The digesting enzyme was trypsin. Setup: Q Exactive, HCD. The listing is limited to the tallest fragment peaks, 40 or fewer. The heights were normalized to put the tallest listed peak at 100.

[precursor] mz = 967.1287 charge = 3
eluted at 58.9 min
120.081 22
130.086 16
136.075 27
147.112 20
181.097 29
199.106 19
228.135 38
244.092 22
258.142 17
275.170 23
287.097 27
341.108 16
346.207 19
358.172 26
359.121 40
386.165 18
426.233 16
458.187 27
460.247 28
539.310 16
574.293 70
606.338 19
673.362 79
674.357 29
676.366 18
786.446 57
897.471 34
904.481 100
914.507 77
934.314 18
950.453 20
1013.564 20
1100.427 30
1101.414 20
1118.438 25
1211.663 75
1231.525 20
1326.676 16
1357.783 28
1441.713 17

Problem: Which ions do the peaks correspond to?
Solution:
m/z 673.362: y6
m/z 914.507: y8
m/z 1211.663: y11
m/z 574.293: y5
m/z 786.446: y7
m/z 359.121: internal-QDD
m/z 228.135: internal-VQ
m/z 897.471: y8-NH3
m/z 1100.427: b10-H2O
m/z 181.097: internal-PT-H2O
m/z 460.247: y4
m/z 136.075: imm Y
m/z 458.187: internal-VQDD
m/z 287.097: internal-DGN
m/z 1118.438: b10
m/z 275.170: y2
m/z 244.092: internal-QD
m/z 1013.564: y9
m/z 1101.414: b10-NH3
m/z 147.112: y1
m/z 1231.525: b11
m/z 346.207: y3
m/z 606.338: y11^2+
m/z 199.106: internal-PT
m/z 934.314: b8
m/z 258.142: y2-NH3
m/z 1441.713: y13
m/z 130.086: y1-NH3
m/z 1326.676: y12
m/z 426.233: internal-PTVQ

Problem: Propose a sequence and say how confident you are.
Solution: SDGNM(+15.99)YSYLALVQDDPTVQIVNNAQK
ID confidence: very strong
Other candidates: none in contention

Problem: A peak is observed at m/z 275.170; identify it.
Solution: The ion y2 gives the peak at m/z 275.170; it corresponds to the last 2 residues (QK), charge 1+.

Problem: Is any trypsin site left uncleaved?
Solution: No.

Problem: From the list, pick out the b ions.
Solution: b8, b10 and b11.

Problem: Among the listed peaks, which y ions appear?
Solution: y1, y2, y3, y4, y5, y6, y7, y8, y9, y11, y12 and y13.